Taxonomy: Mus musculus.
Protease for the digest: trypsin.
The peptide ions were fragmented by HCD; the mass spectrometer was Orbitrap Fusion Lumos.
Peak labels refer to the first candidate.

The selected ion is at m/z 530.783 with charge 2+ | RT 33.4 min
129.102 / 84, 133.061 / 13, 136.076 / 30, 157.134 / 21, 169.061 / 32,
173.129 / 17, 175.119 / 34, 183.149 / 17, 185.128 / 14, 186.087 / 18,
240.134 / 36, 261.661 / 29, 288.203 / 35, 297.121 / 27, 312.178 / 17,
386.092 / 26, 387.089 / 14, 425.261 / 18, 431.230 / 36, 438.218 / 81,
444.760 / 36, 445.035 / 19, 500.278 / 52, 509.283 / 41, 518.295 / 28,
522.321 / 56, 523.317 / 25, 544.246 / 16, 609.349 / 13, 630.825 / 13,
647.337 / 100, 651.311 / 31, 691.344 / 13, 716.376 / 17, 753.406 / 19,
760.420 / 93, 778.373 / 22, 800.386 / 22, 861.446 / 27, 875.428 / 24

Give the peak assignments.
{"175.119": "y1", "288.203": "y2", "444.760": "y7^2", "500.278": "y4-H2O", "518.295": "y4", "647.337": "y5", "760.420": "y6"}

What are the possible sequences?
(carb)-EKIETELR
Reliability: probable

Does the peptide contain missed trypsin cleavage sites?
It contains 1, located after K2.

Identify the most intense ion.
m/z 647.337 is y5: the last 5 residues (ETELR), charge 1+.

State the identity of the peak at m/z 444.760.
Ion: y7^2. m/z: 444.760. Corresponds to the last 7 residues (KIETELR), charge 2+.